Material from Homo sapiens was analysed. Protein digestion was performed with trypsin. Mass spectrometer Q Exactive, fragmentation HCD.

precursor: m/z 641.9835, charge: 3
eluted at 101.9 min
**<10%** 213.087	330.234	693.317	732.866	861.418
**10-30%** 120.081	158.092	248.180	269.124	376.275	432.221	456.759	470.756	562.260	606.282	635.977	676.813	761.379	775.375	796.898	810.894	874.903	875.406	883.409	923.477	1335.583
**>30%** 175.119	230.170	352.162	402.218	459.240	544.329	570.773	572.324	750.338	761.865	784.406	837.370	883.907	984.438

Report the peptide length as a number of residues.
Number of residues: 17.

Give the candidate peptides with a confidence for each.
1) [+229.1629]-GDGIPDRFSGSSSGAER 0.99

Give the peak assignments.
* 120.081 = immonium F
* 158.092 = y1-NH3
* 175.119 = y1
* 213.087 = int PD
* 230.170 = whole tag
* 402.218 = b2
* 432.221 = y4
* 459.240 = b3
* 470.756 = b7²⁺
* 544.329 = a4
* 562.260 = y11-NH3²⁺
* 570.773 = y11²⁺
* 572.324 = b4
* 606.282 = y6
* 635.977 = precursor-H2O³⁺
* 676.813 = y13²⁺
* 693.317 = y7
* 750.338 = y8
* 761.865 = y15²⁺
* 775.375 = b14²⁺
* 784.406 = b6
* 810.894 = b15²⁺
* 837.370 = y9
* 923.477 = b7-NH3
* 984.438 = y10
* 1335.583 = y13-NH3